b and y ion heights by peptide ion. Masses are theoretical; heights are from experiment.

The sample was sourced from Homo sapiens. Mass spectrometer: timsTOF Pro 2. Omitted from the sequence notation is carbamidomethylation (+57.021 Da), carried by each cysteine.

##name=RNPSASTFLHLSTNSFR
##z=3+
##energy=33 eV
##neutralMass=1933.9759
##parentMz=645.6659
455.24 (int. 69) [b4];
481.25 (int. 88) [y8(2+)];
523.26 (int. 29) [y4];
526.27 (int. 15) [b5];
537.79 (int. 56) [y9(2+)];
556.29 (int. 64) [b10(2+)];
612.83 (int. 43) [b11(2+)];
613.31 (int. 24) [b6];
624.31 (int. 67) [y5];
656.34 (int. 72) [b12(2+)];
711.34 (int. 100) [y6];
714.35 (int. 54) [b7];
807.41 (int. 36) [b15(2+)];
824.43 (int. 41) [y7];
861.42 (int. 32) [b8];
961.48 (int. 29) [y8];
974.51 (int. 64) [b9];
1111.56 (int. 26) [b10]
END

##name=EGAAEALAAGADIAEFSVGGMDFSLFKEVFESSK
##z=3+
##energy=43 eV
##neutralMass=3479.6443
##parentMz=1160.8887
321.18 (int. 22) [y3];
329.15 (int. 48) [b4];
458.19 (int. 39) [b5];
529.23 (int. 50) [b6];
597.29 (int. 8) [y5];
642.31 (int. 100) [b7];
650.84 (int. 22) [y11(2+)];
696.36 (int. 9) [y6];
713.35 (int. 43) [b8];
784.38 (int. 42) [b9];
841.41 (int. 38) [b10];
904.43 (int. 43) [y16(2+)];
912.44 (int. 20) [b11];
997.48 (int. 18) [y18(2+)];
1027.47 (int. 17) [b12];
1071.02 (int. 21) [y19(2+)];
1135.54 (int. 20) [y20(2+)];
1171.06 (int. 18) [y21(2+)];
1227.60 (int. 17) [y22(2+)];
1285.11 (int. 46) [y23(2+)];
1320.63 (int. 27) [y24(2+)];
1349.14 (int. 97) [y25(2+)];
1384.66 (int. 54) [y26(2+)];
1420.18 (int. 52) [y27(2+)];
1476.72 (int. 30) [y28(2+)];
1512.24 (int. 39) [y29(2+)];
1576.76 (int. 19) [y30(2+)]
END

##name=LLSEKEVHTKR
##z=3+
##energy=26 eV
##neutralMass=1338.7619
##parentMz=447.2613
227.18 (int. 12) [b2];
271.16 (int. 19) [y4(2+)];
303.21 (int. 10) [y2];
320.70 (int. 14) [y5(2+)];
404.26 (int. 20) [y3];
449.27 (int. 35) [y7(2+)];
513.79 (int. 35) [y8(2+)];
541.32 (int. 33) [y4];
557.30 (int. 100) [y9(2+)];
571.34 (int. 9) [b5];
613.85 (int. 35) [y10(2+)];
640.39 (int. 21) [y5];
700.39 (int. 13) [b6];
769.43 (int. 55) [y6];
799.46 (int. 11) [b7];
897.53 (int. 10) [y7];
1026.57 (int. 5) [y8];
1113.60 (int. 4) [y9]
END

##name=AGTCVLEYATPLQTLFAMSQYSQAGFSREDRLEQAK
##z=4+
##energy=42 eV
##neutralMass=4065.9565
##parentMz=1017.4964
346.21 (int. 30) [y3];
390.14 (int. 81) [b4];
430.24 (int. 14) [y7(2+)];
475.25 (int. 54) [y4];
489.21 (int. 84) [b5];
588.34 (int. 64) [y5];
602.30 (int. 42) [b6];
731.34 (int. 16) [b7];
894.40 (int. 39) [b8];
965.44 (int. 39) [b9];
1006.99 (int. 17) [y17(2+)];
1050.51 (int. 55) [y18(2+)];
1066.49 (int. 36) [b10];
1116.03 (int. 65) [y19(2+)];
1151.55 (int. 43) [y20(2+)];
1225.08 (int. 100) [y21(2+)];
1281.62 (int. 67) [y22(2+)];
1332.15 (int. 49) [y23(2+)];
1396.18 (int. 74) [y24(2+)];
1501.25 (int. 33) [y26(2+)]
END

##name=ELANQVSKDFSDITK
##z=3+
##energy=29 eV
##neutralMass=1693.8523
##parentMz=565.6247
361.24 (int. 26) [y3];
413.20 (int. 43) [y7(2+)];
476.27 (int. 24) [y4];
477.25 (int. 44) [y8(2+)];
493.25 (int. 72) [b9(2+)];
520.77 (int. 10) [y9(2+)];
563.30 (int. 21) [y5];
570.30 (int. 100) [y10(2+)];
634.33 (int. 30) [y11(2+)];
691.35 (int. 49) [y12(2+)];
710.37 (int. 62) [y6];
726.87 (int. 40) [y13(2+)];
742.37 (int. 11) [b7];
783.41 (int. 10) [y14(2+)];
825.40 (int. 48) [y7];
953.49 (int. 12) [y8];
1040.53 (int. 57) [y9];
1139.59 (int. 21) [y10]
END

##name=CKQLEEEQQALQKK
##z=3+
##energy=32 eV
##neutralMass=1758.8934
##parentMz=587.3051
289.13 (int. 72) [b2];
294.20 (int. 70) [y5(2+)];
330.16 (int. 68) [b5(2+)];
394.68 (int. 56) [b6(2+)];
403.27 (int. 65) [y3];
417.19 (int. 34) [b3];
459.21 (int. 49) [b7(2+)];
486.78 (int. 63) [y8(2+)];
516.35 (int. 61) [y4];
523.23 (int. 14) [b8(2+)];
551.30 (int. 15) [y9(2+)];
587.26 (int. 87) [b9(2+)];
587.39 (int. 93) [y5];
615.82 (int. 46) [y10(2+)];
715.45 (int. 54) [y6];
743.35 (int. 100) [b12(2+)];
788.36 (int. 76) [b6];
843.50 (int. 70) [y7];
917.40 (int. 80) [b7];
1045.46 (int. 32) [b8];
1230.63 (int. 14) [y10]
END

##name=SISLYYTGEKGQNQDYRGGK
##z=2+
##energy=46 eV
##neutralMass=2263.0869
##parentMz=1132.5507
417.26 (int. 62) [y4];
580.32 (int. 100) [y5];
823.41 (int. 22) [y7];
1122.53 (int. 71) [y10];
1142.57 (int. 52) [b10];
1436.69 (int. 17) [y13];
1537.74 (int. 93) [y14]
END